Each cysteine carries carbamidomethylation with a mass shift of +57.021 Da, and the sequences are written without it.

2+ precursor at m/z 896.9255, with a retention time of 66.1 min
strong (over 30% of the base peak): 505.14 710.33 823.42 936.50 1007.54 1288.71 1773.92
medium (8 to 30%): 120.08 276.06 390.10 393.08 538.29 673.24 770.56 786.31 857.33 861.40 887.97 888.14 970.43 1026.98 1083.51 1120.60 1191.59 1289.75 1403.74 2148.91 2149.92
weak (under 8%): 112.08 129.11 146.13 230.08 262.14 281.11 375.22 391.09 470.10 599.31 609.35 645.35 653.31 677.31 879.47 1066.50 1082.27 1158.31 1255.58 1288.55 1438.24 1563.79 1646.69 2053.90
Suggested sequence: NDCDPALALLGDYIDK
Confidence: 99%
Calculated monoisotopic mass: 1791.8349 Da; Mass error: +0.9 ppm; Share of listed intensity explained: 64%; Cleavages seen: 12 of 15; Precursor neutral mass: 1791.836 Da; Stretches of unproven order: N1-D2, P5-A6, D15-K16
Explained peaks: 1288.71 (y12), 1007.54 (y9), 936.50 (y8), 710.33 (y6), 823.42 (y7), 505.14 (b4), 1120.60 (y10), 786.31 (b7), 390.10 (b3), 857.33 (b8), 970.43 (b9), 538.29 (y4), 1083.51 (b10), 1403.74 (y13), 673.24 (b6), 1255.58 (b12), 230.08 (b2), 262.14 (y2), 391.09 (int(DCD)), 653.31 (y5), 1066.50 (b10-NH3), 1563.79 (y14), 375.22 (y3)

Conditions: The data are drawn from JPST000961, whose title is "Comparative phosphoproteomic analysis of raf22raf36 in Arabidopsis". Organism(s): Arabidopsis thaliana. The sample was digested using trypsin. The peptides were measured on TripleTOF 5600.